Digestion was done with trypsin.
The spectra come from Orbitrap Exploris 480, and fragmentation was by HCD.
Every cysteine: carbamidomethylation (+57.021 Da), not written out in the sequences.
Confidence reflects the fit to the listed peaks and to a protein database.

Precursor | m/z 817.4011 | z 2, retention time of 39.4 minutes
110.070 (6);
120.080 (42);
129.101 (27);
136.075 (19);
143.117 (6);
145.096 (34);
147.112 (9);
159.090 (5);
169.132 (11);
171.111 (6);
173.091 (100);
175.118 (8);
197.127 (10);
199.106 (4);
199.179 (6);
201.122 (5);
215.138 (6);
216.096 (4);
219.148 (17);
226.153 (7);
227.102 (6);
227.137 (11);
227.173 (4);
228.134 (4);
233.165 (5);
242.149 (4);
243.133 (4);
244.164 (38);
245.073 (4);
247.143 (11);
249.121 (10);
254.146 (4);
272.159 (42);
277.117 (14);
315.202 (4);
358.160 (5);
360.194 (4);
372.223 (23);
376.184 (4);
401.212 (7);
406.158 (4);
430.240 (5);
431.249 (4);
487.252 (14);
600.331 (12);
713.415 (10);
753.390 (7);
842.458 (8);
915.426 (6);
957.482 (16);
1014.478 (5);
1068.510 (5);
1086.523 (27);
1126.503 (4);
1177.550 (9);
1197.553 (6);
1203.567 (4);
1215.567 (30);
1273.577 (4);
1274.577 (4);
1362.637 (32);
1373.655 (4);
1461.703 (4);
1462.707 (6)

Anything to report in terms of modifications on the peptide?
No modification to report.

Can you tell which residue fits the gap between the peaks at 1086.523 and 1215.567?
The interval measures 129.044 and matches glutamate (E), residue mass 129.043.

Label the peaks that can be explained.
b2 at 173.091; b3 at 272.159; imm(F) at 120.080; y2 at 244.164; a2 at 145.096; y12 at 1362.637; y11 at 1215.567; y1-H2O at 129.101; y10 at 1086.523; y4 at 372.223; internal VF-CO at 219.148; y9 at 957.482; y5 at 487.252; internal FE at 277.117; y6 at 600.331; y2-NH3 at 227.137; internal VF at 247.143; y7 at 713.415; internal FE-CO at 249.121; y1 at 147.112; y8 at 842.458; b4-H2O at 401.212; y2-H2O at 226.153; internal EL-CO at 215.138; internal AV-CO at 143.117; internal AV at 171.111; y11-H2O at 1197.553; internal LL-CO at 199.179; y13 iso1 at 1462.707; internal DEL at 358.160; y10-H2O at 1068.510; internal EL at 243.133; y13 at 1461.703; internal FEE at 406.158; internal VFE at 376.184; b3-H2O at 254.146; internal ED at 245.073; internal LL at 227.173; y3 at 315.202

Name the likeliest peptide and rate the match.
TAVFEEDELLDGAPK
ID confidence: confident, 99%
Competing matches: n/a

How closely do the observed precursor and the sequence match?
-0.4 ppm, based on a calculated m/z of 817.4014.

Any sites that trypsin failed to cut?
None were missed.

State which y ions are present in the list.
y1, y2, y3, y4, y5, y6, y7, y8, y9, y10, y11, y12 and y13.

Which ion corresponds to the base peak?
m/z 173.091 = b2; the first 2 residues (TA), charge 1+.